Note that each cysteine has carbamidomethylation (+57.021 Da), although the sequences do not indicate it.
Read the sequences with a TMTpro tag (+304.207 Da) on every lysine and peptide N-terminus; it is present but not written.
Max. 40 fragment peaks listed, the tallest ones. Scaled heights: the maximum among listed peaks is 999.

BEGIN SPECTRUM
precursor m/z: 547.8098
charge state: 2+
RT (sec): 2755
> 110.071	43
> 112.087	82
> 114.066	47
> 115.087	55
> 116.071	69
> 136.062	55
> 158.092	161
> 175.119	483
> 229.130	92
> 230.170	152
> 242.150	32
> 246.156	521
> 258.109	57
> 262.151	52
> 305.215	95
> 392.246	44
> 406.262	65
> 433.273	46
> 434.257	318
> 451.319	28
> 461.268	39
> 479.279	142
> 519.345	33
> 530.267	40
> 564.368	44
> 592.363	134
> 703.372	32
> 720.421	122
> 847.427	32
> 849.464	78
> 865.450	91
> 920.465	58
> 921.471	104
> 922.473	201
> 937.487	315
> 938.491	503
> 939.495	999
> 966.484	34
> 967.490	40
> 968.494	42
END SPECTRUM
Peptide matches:
1. SSLQEAR | near certain, 99%
Precursor error: -0.2 ppm
Intensity explained: 37%
Bonds covered: 6 of 6
Observed mass: 1093.605 Da
Interpreted peaks: 112.087 (immonium R-17), 158.092 (y1-17), 175.119 (y1), 229.130 (y2-17), 246.156 (y2), 305.215 (intact tag), 392.246 (b1), 461.268 (b2-18), 479.279 (b2), 564.368 (a3), 592.363 (b3), 703.372 (y6), 720.421 (b4), 849.464 (b5)

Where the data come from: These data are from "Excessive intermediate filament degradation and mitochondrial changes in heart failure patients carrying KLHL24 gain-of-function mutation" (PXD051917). The sample material stems from Homo sapiens. Digest: trypsin. The peptide ions were fragmented by HCD; the mass spectrometer was Orbitrap Exploris 480.